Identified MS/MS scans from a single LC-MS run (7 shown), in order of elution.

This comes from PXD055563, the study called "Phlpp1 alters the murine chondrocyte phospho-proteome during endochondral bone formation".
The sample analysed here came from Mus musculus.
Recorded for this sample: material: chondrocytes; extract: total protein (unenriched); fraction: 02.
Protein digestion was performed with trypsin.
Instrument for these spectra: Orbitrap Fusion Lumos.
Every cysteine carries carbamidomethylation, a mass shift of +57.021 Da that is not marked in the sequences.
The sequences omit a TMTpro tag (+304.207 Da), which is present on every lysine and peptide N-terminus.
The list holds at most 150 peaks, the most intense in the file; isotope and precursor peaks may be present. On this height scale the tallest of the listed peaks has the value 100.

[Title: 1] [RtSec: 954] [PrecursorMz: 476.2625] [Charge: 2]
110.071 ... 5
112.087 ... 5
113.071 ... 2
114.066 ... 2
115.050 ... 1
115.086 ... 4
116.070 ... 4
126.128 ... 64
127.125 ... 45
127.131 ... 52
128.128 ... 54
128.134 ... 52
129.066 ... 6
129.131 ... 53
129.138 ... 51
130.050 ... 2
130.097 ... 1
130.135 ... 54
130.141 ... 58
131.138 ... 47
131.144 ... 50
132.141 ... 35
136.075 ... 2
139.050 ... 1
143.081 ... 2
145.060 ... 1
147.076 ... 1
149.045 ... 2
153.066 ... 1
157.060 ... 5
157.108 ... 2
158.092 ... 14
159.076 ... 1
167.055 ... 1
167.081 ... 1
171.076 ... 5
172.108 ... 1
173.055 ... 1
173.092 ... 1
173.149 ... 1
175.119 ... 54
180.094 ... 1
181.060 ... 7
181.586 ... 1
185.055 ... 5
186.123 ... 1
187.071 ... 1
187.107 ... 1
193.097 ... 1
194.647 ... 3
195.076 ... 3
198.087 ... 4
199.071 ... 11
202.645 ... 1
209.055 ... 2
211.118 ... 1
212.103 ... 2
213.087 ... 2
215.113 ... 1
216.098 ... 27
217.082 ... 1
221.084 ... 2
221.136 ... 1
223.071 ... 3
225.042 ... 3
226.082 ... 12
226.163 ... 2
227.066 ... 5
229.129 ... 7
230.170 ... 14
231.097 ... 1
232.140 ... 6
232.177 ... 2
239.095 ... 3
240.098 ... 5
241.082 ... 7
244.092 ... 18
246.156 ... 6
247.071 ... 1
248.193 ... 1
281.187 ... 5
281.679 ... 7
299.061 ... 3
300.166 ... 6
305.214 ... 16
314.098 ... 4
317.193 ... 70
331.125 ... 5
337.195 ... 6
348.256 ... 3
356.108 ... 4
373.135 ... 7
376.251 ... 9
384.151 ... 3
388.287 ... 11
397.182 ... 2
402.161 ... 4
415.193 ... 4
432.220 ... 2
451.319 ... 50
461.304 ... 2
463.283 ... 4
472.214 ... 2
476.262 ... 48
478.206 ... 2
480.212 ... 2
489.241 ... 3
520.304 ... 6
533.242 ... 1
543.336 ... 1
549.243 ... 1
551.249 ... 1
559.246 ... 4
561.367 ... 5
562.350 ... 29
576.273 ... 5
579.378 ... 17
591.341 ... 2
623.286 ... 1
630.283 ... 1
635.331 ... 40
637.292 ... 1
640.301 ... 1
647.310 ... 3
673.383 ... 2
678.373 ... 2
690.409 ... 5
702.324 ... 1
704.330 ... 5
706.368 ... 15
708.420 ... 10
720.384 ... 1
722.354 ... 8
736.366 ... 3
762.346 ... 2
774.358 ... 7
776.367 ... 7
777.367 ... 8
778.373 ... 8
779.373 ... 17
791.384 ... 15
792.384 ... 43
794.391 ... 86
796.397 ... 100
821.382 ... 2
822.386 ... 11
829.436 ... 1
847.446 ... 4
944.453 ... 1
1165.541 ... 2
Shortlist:
1) ASGDAAR | 85%
2) anything else | 15%
Cleavages seen: 6 of 6
Labelled peaks: y3 (317.193) | tag reporter (126.128) | tag reporter (130.141) | tag reporter (130.135) | tag reporter (128.128) | y1 (175.119) | tag reporter (129.131) | tag reporter (127.131) | tag reporter (128.134) | tag reporter (129.138) | tag reporter (131.144) | parent^2 (476.262) | tag reporter (131.138) | tag reporter (127.125) | b4 (635.331) | tag reporter (132.141) | internal-GDA (244.092) | tag ion (305.214) | b5 (706.368) | y1-NH3 (158.092) | b1 (376.251) | y2-NH3 (229.129) | y2 (246.156) | b3 (520.304) | y3-NH3 (300.166) | y6 (576.273) | internal-SGDA (331.125) | Imm-R-NH3 (112.087) | y6-NH3 (559.246) | y4-NH3 (415.193) | b2 (463.283) | a1 (348.256) | y5 (489.241) | y4 (432.220) | y5-NH3 (472.214) | a5 (678.373) | y1-H2O (157.108)

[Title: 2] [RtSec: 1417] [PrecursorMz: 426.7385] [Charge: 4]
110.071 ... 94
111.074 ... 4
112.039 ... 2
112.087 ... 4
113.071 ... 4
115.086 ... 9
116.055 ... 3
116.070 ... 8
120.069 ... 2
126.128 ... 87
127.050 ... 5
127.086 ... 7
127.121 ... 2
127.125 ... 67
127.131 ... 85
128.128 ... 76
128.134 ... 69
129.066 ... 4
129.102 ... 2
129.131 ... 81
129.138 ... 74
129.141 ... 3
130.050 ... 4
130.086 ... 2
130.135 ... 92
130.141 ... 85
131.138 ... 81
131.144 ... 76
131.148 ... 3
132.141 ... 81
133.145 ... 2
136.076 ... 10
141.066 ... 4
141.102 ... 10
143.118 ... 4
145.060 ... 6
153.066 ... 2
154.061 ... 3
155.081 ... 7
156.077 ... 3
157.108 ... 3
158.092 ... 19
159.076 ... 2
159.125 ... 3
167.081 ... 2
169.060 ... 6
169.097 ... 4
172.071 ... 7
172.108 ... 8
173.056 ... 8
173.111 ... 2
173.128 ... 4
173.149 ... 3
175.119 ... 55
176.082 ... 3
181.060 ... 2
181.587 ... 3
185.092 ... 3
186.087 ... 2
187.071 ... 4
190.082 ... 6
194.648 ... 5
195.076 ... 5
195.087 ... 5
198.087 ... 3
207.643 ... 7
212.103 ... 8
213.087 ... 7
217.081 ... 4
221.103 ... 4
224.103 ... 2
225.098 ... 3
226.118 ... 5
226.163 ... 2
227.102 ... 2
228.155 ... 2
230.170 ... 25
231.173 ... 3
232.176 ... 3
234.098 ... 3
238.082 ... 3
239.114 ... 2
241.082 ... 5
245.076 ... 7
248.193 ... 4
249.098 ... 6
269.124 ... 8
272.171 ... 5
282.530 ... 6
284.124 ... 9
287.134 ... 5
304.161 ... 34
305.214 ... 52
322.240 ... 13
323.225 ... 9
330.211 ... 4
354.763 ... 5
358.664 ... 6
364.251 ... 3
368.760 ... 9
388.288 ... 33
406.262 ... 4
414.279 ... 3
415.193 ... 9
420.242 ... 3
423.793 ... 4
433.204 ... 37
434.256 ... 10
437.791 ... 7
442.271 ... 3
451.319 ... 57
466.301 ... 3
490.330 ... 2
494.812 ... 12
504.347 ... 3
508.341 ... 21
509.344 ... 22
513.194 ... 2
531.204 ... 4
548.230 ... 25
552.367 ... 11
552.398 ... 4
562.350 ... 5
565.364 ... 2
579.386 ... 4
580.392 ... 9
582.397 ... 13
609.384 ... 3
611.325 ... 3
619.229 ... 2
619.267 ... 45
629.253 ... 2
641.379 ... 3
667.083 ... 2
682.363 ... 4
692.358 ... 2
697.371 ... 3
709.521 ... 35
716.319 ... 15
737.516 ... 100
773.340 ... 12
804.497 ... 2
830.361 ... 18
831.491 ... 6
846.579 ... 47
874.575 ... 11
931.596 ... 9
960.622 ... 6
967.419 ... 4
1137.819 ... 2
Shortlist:
1) KHGGPADEER | 99%
Cleavages seen: 9 of 9
Organism: Mus musculus
Labelled peaks: b1 (737.516) | Imm-H (110.071) | tag reporter (130.135) | tag reporter (126.128) | tag reporter (127.131) | tag reporter (130.141) | tag reporter (132.141) | tag reporter (129.131) | tag reporter (131.138) | tag reporter (128.128) | tag reporter (131.144) | tag reporter (129.138) | tag reporter (128.134) | tag reporter (127.125) | y1 (175.119) | tag ion (305.214) | a2 (846.579) | y5 (619.267) | y3 (433.204) | a1 (709.521) | y2 (304.161) | y4 (548.230) | y1-NH3 (158.092) | y8 (830.361) | y6 (716.319) | y7 (773.340) | b4^2 (494.812) | b2 (874.575) | internal-PA-CO (141.102) | internal-PAD (284.124) | b3 (931.596) | y3-H2O (415.193) | internal-GGP (212.103) | internal-GP-CO (127.086) | internal-DE (245.076) | internal-GP (155.081) | b2^2 (437.791) | y6^2 (358.664) | y2-NH3 (287.134) | internal-HG (195.087) | internal-GPA (226.118) | Imm-R-NH3 (112.087) | y9 (967.419) | y4-NH3 (531.204) | b4^3 (330.211) | internal-AD (187.071) | internal-PA (169.097) | internal-DE-CO (217.081) | Imm-H 13C (111.074) | tag reporter (129.141) | b3^2 (466.301) | y1-H2O (157.108) | tag reporter (131.148) | internal-AD-CO (159.076) | tag reporter (127.121) | tag reporter (133.145)

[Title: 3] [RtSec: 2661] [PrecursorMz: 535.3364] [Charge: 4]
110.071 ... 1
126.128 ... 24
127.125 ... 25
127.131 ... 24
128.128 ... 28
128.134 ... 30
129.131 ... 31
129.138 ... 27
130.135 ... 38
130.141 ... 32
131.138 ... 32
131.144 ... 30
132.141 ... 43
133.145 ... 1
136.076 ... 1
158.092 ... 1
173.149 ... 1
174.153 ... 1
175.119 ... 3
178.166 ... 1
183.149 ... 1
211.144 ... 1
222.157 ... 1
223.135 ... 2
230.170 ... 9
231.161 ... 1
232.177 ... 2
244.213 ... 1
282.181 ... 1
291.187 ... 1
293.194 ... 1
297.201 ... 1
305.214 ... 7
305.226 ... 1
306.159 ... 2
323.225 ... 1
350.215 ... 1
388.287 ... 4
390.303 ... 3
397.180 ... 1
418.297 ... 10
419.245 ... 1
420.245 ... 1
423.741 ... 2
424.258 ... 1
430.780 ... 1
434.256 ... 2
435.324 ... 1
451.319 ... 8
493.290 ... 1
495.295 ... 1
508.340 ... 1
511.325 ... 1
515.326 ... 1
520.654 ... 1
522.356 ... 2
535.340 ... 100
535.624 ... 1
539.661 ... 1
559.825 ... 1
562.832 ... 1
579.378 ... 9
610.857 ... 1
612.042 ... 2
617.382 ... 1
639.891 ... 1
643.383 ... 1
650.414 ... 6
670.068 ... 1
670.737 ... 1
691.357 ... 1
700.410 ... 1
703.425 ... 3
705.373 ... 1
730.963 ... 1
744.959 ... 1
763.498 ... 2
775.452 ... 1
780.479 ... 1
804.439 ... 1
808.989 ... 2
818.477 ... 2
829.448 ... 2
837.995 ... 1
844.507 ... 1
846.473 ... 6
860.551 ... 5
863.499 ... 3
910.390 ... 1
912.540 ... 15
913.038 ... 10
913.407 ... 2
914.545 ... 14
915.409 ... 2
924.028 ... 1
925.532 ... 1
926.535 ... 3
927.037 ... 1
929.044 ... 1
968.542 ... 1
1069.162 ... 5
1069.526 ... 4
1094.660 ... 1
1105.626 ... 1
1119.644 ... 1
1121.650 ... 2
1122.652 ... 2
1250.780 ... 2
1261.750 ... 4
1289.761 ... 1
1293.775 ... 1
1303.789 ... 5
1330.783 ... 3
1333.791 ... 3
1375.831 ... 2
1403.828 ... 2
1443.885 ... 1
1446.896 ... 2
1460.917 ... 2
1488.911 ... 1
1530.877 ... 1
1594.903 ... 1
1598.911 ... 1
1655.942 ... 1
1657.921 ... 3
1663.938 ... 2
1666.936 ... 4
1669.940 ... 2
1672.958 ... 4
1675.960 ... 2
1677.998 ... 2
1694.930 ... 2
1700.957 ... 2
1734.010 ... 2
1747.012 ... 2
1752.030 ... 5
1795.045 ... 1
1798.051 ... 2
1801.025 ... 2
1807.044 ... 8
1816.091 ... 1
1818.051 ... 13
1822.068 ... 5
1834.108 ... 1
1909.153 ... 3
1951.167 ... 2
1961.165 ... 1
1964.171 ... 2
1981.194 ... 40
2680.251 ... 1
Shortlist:
1) RAQGEKPLAGAK | 99%
Cleavages seen: 8 of 11
Labelled peaks: tag reporter (132.141) | tag reporter (130.135) | tag reporter (131.138) | tag reporter (130.141) | tag reporter (129.131) | tag reporter (131.144) | tag reporter (128.134) | tag reporter (128.128) | tag reporter (129.138) | tag reporter (127.125) | tag reporter (127.131) | tag reporter (126.128) | y3 (579.378) | y1 (451.319) | tag ion (305.214) | y4 (650.414) | b5 (846.473) | y6 (860.551) | b6-NH3 (1261.750) | y2 (522.356) | a5 (818.477) | y9-H2O (1460.917) | b5^2 (423.741) | b10^2 (808.989) | b7 (1375.831) | b5-NH3 (829.448) | y5 (763.498) | y11 (1677.998) | b4-NH3 (700.410) | b8 (1488.911) | b9^2 (780.479) | b3-NH3 (643.383) | b6^2 (639.891) | b10^3 (539.661) | b11^2 (844.507) | b2-NH3 (515.326) | tag reporter (133.145) | b9^3 (520.654) | b8^2 (744.959) | y6^2 (430.780) | y9-H2O^2 (730.963) | b4-H2O^2 (350.215) | b1^2 (231.161)

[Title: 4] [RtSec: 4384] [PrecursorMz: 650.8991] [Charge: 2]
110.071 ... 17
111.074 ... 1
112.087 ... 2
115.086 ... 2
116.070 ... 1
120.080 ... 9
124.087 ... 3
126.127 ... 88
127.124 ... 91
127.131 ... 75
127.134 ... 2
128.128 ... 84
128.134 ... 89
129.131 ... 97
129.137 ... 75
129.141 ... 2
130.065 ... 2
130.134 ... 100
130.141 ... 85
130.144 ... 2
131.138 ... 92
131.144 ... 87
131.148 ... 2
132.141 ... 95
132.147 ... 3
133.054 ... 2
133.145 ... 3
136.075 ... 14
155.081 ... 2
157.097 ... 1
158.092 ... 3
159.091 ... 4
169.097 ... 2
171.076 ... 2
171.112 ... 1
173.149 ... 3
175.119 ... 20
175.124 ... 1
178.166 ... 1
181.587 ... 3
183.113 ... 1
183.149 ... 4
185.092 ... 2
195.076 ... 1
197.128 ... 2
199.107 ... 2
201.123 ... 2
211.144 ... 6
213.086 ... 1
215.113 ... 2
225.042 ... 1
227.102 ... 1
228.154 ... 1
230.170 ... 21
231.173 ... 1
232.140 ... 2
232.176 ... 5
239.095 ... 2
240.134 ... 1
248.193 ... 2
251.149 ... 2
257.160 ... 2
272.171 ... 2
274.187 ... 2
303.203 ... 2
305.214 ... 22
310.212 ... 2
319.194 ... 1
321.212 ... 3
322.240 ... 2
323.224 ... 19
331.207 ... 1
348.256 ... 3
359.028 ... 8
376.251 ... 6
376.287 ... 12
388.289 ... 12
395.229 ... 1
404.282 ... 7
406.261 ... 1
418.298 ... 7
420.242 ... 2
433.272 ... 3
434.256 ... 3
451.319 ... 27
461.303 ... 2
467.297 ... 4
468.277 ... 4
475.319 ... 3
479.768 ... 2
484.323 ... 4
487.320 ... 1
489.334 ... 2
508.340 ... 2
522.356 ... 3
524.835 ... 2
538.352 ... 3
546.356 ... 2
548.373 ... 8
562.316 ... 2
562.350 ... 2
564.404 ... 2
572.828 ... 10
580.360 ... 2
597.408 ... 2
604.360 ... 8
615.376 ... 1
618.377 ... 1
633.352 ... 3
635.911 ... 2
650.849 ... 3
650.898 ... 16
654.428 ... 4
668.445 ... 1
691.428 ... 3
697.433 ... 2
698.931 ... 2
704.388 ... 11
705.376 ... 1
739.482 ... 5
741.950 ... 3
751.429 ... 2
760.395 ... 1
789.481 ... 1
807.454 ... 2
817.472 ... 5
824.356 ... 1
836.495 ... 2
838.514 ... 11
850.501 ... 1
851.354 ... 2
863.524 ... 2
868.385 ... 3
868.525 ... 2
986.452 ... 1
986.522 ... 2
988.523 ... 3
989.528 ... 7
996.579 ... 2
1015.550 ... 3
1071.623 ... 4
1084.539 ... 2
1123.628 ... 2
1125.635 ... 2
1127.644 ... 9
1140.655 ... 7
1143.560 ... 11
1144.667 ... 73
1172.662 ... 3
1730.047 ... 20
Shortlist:
1) QEAAIPLVR | 90%
Cleavages seen: 7 of 8
Organism: Mus musculus
Labelled peaks: tag reporter (130.134) | tag reporter (129.131) | tag reporter (132.141) | tag reporter (131.138) | tag reporter (127.124) | tag reporter (128.134) | tag reporter (126.127) | tag reporter (131.144) | tag reporter (130.141) | tag reporter (128.128) | tag reporter (127.131) | tag reporter (129.137) | tag ion (305.214) | y1 (175.119) | parent^2 (650.898) | b4 (704.388) | b5 (817.472) | y7 (739.482) | y4-NH3 (467.297) | y4 (484.323) | b1 (433.272) | b3 (633.352) | tag reporter (132.147) | y1-NH3 (158.092) | tag reporter (133.145) | tag reporter (130.144) | tag reporter (131.148) | tag reporter (129.141) | y2-NH3 (257.160) | tag reporter (127.134) | y2 (274.187) | y8 (868.525) | y5 (597.408) | b2 (562.316) | Imm-R-NH3 (112.087) | y6 (668.445) | a5 (789.481)

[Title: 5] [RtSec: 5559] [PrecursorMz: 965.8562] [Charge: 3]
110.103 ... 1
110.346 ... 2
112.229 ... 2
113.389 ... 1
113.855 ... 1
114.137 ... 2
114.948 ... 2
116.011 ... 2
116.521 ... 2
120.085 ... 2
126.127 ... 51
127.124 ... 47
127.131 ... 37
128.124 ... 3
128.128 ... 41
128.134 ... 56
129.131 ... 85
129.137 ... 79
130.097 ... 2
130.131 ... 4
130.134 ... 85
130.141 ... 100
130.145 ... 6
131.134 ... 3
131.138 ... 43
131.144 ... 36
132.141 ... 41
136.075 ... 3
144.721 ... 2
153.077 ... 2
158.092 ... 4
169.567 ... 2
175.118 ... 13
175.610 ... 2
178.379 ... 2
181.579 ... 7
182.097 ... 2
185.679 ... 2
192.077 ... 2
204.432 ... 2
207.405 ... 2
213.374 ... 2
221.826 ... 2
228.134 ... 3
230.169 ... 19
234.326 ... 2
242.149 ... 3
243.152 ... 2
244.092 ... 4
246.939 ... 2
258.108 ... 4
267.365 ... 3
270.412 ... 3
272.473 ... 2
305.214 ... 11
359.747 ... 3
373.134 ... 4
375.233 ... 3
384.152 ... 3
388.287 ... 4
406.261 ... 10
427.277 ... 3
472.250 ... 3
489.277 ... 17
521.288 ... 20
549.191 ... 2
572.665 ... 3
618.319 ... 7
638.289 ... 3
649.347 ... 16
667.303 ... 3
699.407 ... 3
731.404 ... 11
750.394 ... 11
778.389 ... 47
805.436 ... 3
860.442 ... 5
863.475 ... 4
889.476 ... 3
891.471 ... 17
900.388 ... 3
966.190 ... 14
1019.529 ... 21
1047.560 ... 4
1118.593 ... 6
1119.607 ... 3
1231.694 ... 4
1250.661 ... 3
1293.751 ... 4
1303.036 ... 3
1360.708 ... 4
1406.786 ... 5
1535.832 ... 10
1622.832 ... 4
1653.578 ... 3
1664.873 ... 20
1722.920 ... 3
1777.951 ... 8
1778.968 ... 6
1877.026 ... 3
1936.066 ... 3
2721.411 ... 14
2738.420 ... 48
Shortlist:
1) TDQEIQVLEENKELENSLR | 99%
Cleavages seen: 16 of 18
Organism: Mus musculus
Labelled peaks: tag reporter (130.141) | tag reporter (129.131) | tag reporter (130.134) | tag reporter (129.137) | tag reporter (128.134) | tag reporter (126.127) | tag reporter (127.124) | b4 (778.389) | tag reporter (131.138) | tag reporter (128.128) | tag reporter (132.141) | tag reporter (127.131) | tag reporter (131.144) | b6 (1019.529) | b2 (521.288) | y11 (1664.873) | y4 (489.277) | b5 (891.471) | b3 (649.347) | y1 (175.118) | a4 (750.394) | tag ion (305.214) | y6 (731.404) | y10 (1535.832) | b1 (406.261) | y12 (1777.951) | y5 (618.319) | y12 13C (1778.968) | b7 (1118.593) | tag reporter (130.145) | y7 (860.442) | y9 (1406.786) | tag reporter (130.131) | internal-DQE (373.134) | internal-DQ (244.092) | a5 (863.475) | internal-QE (258.108) | y1-NH3 (158.092) | internal-IQ (242.149) | y12^2 (889.476) | y13 (1877.026) | tag reporter (131.134) | internal-EENK (805.436) | tag reporter (128.124) | y4-NH3 (472.250) | internal-QV (228.134) | y3 (375.233)

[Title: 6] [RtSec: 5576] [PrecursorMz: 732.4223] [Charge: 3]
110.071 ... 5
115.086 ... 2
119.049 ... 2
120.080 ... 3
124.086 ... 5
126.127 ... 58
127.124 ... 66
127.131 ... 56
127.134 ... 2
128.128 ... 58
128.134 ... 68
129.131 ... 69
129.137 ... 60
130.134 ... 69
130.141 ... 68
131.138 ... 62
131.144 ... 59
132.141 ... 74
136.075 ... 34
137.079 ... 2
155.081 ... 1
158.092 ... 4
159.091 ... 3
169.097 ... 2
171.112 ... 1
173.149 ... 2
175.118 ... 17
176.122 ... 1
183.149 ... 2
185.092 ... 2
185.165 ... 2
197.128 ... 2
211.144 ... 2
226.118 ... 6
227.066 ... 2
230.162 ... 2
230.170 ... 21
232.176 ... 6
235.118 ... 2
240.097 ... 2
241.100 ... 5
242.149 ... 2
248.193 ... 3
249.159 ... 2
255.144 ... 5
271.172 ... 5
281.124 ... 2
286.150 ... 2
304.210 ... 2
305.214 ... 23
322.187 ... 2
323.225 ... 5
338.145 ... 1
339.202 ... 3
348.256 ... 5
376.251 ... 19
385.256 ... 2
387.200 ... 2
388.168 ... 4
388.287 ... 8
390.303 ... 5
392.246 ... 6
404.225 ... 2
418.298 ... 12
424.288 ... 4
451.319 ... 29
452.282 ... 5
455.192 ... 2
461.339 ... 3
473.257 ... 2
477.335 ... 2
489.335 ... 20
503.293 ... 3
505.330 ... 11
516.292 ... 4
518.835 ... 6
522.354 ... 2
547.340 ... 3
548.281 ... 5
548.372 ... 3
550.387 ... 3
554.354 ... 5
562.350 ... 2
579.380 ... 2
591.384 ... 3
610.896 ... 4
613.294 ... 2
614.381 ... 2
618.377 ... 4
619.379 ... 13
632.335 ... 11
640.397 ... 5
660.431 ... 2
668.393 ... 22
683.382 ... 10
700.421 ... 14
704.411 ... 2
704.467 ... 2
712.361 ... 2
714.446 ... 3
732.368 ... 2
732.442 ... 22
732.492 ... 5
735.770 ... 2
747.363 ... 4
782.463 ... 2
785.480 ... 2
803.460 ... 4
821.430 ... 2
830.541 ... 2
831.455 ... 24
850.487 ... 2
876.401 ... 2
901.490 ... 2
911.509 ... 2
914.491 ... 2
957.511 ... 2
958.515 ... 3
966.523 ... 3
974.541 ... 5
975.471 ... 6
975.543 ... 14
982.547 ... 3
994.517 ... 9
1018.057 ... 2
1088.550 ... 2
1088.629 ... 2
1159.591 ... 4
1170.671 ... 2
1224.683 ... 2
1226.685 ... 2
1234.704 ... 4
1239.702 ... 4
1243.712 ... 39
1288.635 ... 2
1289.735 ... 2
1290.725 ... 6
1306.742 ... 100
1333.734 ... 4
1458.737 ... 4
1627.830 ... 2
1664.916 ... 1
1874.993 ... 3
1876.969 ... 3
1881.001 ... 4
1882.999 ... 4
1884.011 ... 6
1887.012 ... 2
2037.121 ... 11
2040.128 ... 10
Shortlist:
1) KGLEAIVEDEVTQR | 90%
Cleavages seen: 11 of 13
Organism: Mus musculus
Labelled peaks: tag reporter (132.141) | tag reporter (129.131) | tag reporter (130.134) | tag reporter (130.141) | tag reporter (128.134) | tag reporter (127.124) | tag reporter (131.138) | tag reporter (129.137) | tag reporter (131.144) | tag reporter (128.128) | tag reporter (126.127) | tag reporter (127.131) | tag ion (305.214) | y1 (175.118) | y5 (632.335) | y8 (975.471) | b4^2 (518.835) | b5^2 (554.354) | b6^2 (610.896) | y10 (1159.591) | y1-NH3 (158.092) | y6 (747.363) | y13 (1458.737) | y4 (503.293) | y7 (876.401) | y11 (1288.635) | y3-NH3 (387.200) | y9 (1088.550) | b9^2 (782.463) | b7^2 (660.431) | y3 (404.225) | tag reporter (127.134) | y2-NH3 (286.150) | y1 13C (176.122)

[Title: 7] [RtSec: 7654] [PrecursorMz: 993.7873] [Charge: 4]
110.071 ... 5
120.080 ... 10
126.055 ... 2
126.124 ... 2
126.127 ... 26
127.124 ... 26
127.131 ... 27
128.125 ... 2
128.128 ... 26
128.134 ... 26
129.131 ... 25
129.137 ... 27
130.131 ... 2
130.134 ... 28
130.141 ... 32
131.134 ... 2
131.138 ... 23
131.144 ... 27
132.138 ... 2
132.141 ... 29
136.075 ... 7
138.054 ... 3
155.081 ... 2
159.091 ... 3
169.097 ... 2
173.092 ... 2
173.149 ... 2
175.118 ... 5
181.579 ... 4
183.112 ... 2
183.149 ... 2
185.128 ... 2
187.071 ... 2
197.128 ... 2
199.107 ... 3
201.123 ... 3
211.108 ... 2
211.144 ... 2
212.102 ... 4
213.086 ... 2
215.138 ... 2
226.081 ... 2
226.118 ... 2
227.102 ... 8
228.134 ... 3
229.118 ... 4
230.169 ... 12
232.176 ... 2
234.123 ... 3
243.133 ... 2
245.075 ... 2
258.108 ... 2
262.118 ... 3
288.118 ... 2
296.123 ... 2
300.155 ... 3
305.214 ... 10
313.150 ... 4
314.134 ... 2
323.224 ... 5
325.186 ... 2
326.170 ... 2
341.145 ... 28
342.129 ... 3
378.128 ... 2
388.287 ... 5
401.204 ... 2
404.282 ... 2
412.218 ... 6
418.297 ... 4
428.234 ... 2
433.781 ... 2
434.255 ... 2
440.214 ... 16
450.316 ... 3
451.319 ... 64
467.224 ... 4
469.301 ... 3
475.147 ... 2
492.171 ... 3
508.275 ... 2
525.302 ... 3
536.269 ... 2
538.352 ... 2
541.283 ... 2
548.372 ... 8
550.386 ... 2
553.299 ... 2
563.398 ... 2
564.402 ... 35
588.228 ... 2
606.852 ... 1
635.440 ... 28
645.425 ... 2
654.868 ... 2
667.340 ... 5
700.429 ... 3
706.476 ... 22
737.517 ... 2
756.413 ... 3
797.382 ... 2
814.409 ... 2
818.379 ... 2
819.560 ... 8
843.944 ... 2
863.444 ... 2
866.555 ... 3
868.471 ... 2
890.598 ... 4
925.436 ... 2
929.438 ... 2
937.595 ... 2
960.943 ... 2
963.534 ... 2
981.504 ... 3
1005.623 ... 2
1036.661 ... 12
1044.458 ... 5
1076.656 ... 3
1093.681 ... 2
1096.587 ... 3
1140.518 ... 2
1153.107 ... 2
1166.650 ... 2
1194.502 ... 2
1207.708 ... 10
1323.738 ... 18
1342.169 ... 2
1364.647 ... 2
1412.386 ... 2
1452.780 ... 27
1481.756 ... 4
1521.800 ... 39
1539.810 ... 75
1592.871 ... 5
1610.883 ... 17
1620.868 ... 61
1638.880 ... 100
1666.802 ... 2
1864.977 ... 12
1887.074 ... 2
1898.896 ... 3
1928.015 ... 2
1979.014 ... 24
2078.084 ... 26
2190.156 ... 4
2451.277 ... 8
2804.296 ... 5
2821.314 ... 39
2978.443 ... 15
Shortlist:
1) KEAVGDDESVPENVLNFDDLTADALAALK | 99%
Cleavages seen: 22 of 28
Organism: Mus musculus
Labelled peaks: b10 (1638.880) | b9 (1539.810) | y1 (451.319) | b10-H2O (1620.868) | b9-H2O (1521.800) | y2 (564.402) | tag reporter (130.141) | tag reporter (132.141) | y3 (635.440) | internal-PEN (341.145) | tag reporter (130.134) | tag reporter (131.144) | b8 (1452.780) | tag reporter (127.131) | tag reporter (129.137) | tag reporter (126.127) | tag reporter (128.128) | tag reporter (127.124) | b14 (2078.084) | tag reporter (128.134) | tag reporter (129.131) | b13 (1979.014) | tag reporter (131.138) | y4 (706.476) | b7 (1323.738) | a10 (1610.883) | internal-VPEN (440.214) | b4 (1036.661) | b12 (1864.977) | Imm-F (120.080) | tag ion (305.214) | internal-PE (227.102) | y5 (819.560) | internal-PENVLN (667.340) | y6 (890.598) | internal-DL (229.118) | b13-NH3^2 (981.504) | internal-NF (262.118) | internal-PE-CO (199.107) | internal-NF-CO (234.123) | b3^2 (469.301) | internal-NFDD (492.171) | internal-DL-CO (201.123) | b2 (866.555) | internal-LN (228.134) | y8 (1076.656) | internal-EAV (300.155) | internal-PENVL (553.299) | internal-TAD (288.118) | b2^2 (433.781) | b1 (737.517) | internal-FDD (378.128) | internal-ADA (258.108) | b3 (937.595) | tag reporter (132.138) | internal-TA (173.092) | internal-VPE (326.170) | b16^2 (1153.107) | tag reporter (130.131) | internal-VP (197.128) | y7 (1005.623) | internal-AL (185.128) | internal-DLTA (401.204) | internal-AD (187.071) | internal-TA-H2O (155.081) | tag reporter (128.125) | internal-LT (215.138) | b5 (1093.681) | tag reporter (131.134) | b11^2 (868.471) | tag reporter (126.124) | internal-DE (245.075)